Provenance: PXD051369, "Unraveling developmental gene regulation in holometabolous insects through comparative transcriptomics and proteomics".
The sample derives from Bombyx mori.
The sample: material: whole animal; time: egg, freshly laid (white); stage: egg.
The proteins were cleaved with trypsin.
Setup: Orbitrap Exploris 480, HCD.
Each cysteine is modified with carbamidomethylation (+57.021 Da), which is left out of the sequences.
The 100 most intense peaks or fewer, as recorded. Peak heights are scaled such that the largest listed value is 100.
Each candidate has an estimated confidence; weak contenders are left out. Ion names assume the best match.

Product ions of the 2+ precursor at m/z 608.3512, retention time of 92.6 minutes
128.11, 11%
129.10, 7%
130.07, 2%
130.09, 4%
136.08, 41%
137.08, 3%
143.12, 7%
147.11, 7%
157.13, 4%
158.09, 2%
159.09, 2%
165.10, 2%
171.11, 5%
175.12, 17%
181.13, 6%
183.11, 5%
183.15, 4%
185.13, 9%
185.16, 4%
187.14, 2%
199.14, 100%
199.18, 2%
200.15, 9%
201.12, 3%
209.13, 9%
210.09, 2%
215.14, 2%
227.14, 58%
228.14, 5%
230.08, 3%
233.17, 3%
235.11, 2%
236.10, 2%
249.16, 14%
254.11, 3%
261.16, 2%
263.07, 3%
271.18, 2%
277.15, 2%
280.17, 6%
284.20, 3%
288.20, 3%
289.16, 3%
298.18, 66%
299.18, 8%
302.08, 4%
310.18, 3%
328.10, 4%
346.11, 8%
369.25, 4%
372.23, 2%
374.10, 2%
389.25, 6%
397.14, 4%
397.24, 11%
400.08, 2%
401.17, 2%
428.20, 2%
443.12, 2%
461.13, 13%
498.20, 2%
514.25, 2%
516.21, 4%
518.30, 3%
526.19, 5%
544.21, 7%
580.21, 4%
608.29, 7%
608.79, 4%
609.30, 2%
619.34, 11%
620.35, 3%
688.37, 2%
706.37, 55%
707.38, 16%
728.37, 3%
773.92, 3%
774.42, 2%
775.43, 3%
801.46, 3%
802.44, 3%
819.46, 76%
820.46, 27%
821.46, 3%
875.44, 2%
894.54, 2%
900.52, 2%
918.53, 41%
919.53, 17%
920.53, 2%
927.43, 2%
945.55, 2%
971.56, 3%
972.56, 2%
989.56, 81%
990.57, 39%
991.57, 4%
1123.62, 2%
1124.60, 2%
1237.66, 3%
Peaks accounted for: 175.12 -> y1 +R, 288.20 -> y2 +I, 389.25 -> y3 +T, 518.30 -> y4 +E, 619.34 -> y5 +T, 310.18 -> y5(2+), 706.37 -> y6 +S, 819.46 -> y7 +L, 918.53 -> y8 +V, 989.56 -> y9 +A, 227.14 -> b2 +(ac)-AI, 298.18 -> b3 +A, 397.24 -> b4 +V, 158.09 -> y1-NH3, 271.18 -> y2-NH3, 372.23 -> y3-NH3, 801.46 -> y7-H2O, 900.52 -> y8-H2O, 971.56 -> y9-H2O, 209.13 -> b2-H2O, 280.17 -> b3-H2O, 199.14 -> a2, 369.25 -> a4, 143.12 -> internal AV-CO, 157.13 -> internal IA-CO, 171.11 -> internal AV, 183.11 -> internal LS-H2O, 185.13 -> internal IA, 187.14 -> internal TI-CO, 201.12 -> internal LS, 215.14 -> internal TI, 284.20 -> internal IAV, 200.15 -> a2 13C, 228.14 -> b2 13C, 299.18 -> b3 13C, 620.35 -> y5 13C, 707.38 -> y6 13C, 820.46 -> y7 13C, 821.46 -> y7 13C2, 919.53 -> y8 13C, 920.53 -> y8 13C2, 972.56 -> y9-H2O 13C, 990.57 -> y9 13C, 991.57 -> y9 13C2
Plausible peptides:
1) (ac)-AIAVLSTETIR (0.80)
2) something else (0.20)